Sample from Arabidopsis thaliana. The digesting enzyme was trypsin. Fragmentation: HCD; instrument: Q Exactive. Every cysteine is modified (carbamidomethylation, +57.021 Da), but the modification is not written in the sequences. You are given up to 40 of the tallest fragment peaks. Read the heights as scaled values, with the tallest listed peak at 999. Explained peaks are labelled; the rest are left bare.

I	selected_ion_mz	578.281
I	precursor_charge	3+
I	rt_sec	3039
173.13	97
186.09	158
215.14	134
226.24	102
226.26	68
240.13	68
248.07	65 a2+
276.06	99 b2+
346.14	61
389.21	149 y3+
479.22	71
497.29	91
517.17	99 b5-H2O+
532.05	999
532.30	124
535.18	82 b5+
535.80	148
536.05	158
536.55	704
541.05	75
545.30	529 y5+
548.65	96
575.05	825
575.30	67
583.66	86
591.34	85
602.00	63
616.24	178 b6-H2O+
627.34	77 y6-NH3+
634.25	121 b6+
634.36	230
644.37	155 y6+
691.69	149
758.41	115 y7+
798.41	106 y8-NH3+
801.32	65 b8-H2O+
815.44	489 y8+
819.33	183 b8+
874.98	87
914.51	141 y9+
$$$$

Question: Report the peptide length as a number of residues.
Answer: It contains 17 residues.

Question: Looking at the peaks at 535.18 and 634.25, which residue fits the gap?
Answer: Peak-to-peak difference 99.07; matches valine (V), residue mass 99.07.

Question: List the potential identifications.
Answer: N[Deamidated]CSATVGQVGNVGVNQK
Confidence: almost certain

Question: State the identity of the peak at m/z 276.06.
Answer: The peak at m/z 276.06 comes from b2+, that is, the first 2 residues (NC), charge 1+.